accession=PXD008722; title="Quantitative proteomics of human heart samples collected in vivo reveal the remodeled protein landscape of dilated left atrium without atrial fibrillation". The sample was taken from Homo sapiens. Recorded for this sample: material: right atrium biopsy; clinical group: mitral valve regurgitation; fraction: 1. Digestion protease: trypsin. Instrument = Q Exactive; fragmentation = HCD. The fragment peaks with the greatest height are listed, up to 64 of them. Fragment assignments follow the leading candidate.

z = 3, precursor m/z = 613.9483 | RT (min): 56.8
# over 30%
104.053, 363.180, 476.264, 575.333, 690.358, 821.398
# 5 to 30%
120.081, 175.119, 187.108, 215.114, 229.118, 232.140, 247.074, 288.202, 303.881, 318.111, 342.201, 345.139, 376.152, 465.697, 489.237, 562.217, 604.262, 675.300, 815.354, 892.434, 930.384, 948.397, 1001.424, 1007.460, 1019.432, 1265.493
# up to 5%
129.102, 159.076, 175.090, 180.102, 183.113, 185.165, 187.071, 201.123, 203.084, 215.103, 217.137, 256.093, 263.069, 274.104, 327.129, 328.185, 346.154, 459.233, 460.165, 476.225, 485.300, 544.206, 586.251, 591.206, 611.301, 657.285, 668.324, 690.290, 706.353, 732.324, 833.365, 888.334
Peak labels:
| m/z | ion |
|---|---|
| 104.05 | imm(M) |
| 159.08 | GT internal |
| 175.09 | AM-CO internal |
| 175.12 | y1 |
| 187.07 | DA internal |
| 187.11 | DV-CO internal |
| 201.12 | a2 |
| 203.08 | AM internal |
| 215.10 | DV internal |
| 215.11 | y2-NH3 |
| 229.12 | b2 |
| 232.14 | y2 |
| 247.07 | MD internal |
| 256.09 | GTD-H2O internal |
| 263.07 | M[+15.9949]D internal |
| 274.10 | GTD internal |
| 318.11 | DAM internal |
| 328.19 | DVL internal |
| 342.20 | b3 |
| 345.14 | DAGT internal |
| 346.15 | y3-NH3 |
| 363.18 | y3 |
| 376.15 | DLM[+15.9949] internal |
| 459.23 | y4-NH3 |
| 476.26 | y4 |
| 489.24 | b4 |
| 575.33 | y5 |
| 586.25 | b5-H2O |
| 604.26 | b5 |
| 611.30 | b6-CH4SO |
| 657.29 | b6-H2O |
| 668.32 | b7-CH4SO |
| 675.30 | b6 |
| 690.36 | y6 |
| 732.32 | b7 |
| 815.35 | b8-H2O |
| 821.40 | y7 |
| 833.37 | b8 |
| 892.43 | y8 |
| 930.38 | b9-H2O |
| 948.40 | b9 |
| 1001.42 | b10-H2O |
| 1007.46 | y9 |
| 1019.43 | b10 |
| 1265.49 | b12 |
Sequence: LDLM[+15.9949]DAGTDAMDVLMGR 0.99
Chemical formula: C74H126N20O28S3
Mass error: +1.0 ppm
Bonds covered: 15 of 16
Protein: Dynamin-1-like protein (DNM1L, O00429)
Position in protein: 217-233
Taxon: Homo sapiens